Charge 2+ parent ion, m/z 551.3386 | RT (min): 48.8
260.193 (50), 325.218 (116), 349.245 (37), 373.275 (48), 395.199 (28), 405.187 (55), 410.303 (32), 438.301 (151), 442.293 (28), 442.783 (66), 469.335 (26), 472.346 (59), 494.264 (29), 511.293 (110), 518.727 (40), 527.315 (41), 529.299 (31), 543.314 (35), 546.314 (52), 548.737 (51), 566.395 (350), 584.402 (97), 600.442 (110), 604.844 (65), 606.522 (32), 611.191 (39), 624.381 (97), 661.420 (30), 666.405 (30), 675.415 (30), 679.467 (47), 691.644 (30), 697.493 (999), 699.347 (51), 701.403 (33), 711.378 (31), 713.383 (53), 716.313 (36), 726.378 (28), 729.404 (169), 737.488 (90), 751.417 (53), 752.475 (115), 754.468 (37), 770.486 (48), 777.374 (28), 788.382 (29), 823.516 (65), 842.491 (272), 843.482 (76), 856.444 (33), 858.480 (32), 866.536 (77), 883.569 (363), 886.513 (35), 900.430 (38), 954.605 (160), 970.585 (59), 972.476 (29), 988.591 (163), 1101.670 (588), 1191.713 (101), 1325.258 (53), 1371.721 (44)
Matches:
1. FAWPKVLKI - 99%
Modified residues: none; Molecular formula: C57H88N12O10; Monoisotopic mass: 1100.6746 Da; Precursor mass error: -10.9 ppm; Share of listed intensity explained: 65%; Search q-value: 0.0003; From protein: Band 4.1-like protein 3 (EPB41L3, Q9Y2J2); Residues: 332-340
Ion assignments: 260.193 y2 | 373.275 y3 | 472.346 y4 | 600.442 y5 | 697.493 y6 | 349.245 y6++ | 883.569 y7 | 442.293 y7++ | 954.605 y8 | 405.187 b3 | 729.404 b6 | 842.491 b7 | 970.585 b8 | 866.536 y7-NH3 | 711.378 b6-H2O | 701.403 a6 | 1101.670 parent | 325.218 internal PKV | 438.301 internal PKVL | 511.293 internal WPKV | 566.395 internal PKVLK | 843.482 b7 isotope

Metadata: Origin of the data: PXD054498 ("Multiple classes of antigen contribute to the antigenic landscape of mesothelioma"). This one is from Homo sapiens. Recorded for this sample: material: pleural effusion cells; clinical group: epithelioid malignant pleural mesothelioma; extract: HLA class I peptides (W6/32 immunoprecipitation). The peptides went into the measurement without being digested by a protease. Run on Bruker Daltonics timsTOF series.